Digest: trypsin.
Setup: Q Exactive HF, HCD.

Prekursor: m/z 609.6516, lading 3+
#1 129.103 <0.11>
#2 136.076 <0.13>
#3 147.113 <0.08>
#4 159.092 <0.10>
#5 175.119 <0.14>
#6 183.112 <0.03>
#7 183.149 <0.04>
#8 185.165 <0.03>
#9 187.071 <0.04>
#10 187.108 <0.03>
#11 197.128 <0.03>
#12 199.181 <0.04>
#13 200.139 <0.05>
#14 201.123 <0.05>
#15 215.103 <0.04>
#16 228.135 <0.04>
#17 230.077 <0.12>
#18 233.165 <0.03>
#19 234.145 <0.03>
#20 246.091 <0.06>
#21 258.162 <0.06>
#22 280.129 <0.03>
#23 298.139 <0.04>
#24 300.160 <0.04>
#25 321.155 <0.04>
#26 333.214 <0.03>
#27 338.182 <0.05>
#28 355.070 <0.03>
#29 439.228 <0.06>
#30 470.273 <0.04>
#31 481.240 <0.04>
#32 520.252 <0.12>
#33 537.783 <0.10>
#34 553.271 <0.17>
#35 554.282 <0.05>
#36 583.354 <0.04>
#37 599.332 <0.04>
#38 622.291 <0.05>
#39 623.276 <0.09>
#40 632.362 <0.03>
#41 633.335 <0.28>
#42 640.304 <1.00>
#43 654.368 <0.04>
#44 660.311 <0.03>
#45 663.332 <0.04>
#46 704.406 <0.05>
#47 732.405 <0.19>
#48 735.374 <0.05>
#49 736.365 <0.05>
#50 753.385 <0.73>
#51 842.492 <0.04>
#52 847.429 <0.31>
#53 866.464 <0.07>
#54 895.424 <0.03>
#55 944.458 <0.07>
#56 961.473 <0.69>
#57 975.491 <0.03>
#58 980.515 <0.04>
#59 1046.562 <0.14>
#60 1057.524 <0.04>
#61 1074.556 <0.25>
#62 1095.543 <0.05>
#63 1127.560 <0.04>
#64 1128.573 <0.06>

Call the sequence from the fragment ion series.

With a charge of 3+, the precursor at m/z 609.6516 amounts to 1825.933 Da as a neutral molecule.

The y-ion series, read from the C-terminus, with a start of 19.018 (water plus a proton):
y1 175.119: +156.101 = R
y2 338.182: +163.063 = Y
y3 439.228: +101.046 = T
y4 553.271: +114.043 = N
y5 640.304: +87.033 = S
y6 753.385: +113.081 = L/I
y7 866.464: +113.079 = L/I
y8 980.515: +114.051 = N
y9 1095.543: +115.028 = D
From the end of the y ladder to the whole peptide (MH+): 731.40 = residues left unassigned

b series, reading in from the N-terminus, initial value a proton (1.007):
b ion 520.252: +519.245 = residues left unassigned
b ion 633.335: +113.083 = L/I
b ion 732.405: +99.070 = V
b ion 847.429: +115.024 = D
b ion 961.473: +114.044 = N
b ion 1074.556: +113.083 = L/I

What the steps support is <519.245>LVDNLLSNTYR; they leave the rest open. L stands for leucine or isoleucine, which have the same mass.

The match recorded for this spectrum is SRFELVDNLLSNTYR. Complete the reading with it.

- SRFE: calculated 519.244, observed 519.245
The peptide's calculated mass is 1825.932 Da.

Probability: 99%
Assigned peaks: 175.119: y_1; 338.182: y_2; 439.228: y_3; 553.271: y_4; 640.304: y_5; 753.385: y_6; 866.464: y_7; 980.515: y_8; 1095.543: y_9; 520.252: b_4; 633.335: b_5; 732.405: b_6; 847.429: b_7; 961.473: b_8; 481.240: b_8²⁺; 1074.556: b_9; 537.783: b_9²⁺; 321.155: y_2-NH3; 622.291: y_5-H2O; 623.276: y_5-NH3; 735.374: y_6-H2O; 736.365: y_6-NH3; 1057.524: b_9-NH3; 704.406: a_6; 1046.562: a_9; 183.112: internal LS-H2O; 187.108: internal VD-CO; 200.139: internal NL-CO; 201.123: internal LS; 215.103: internal VD; 228.135: internal NL; 230.077: internal DN; 136.076: immonium Y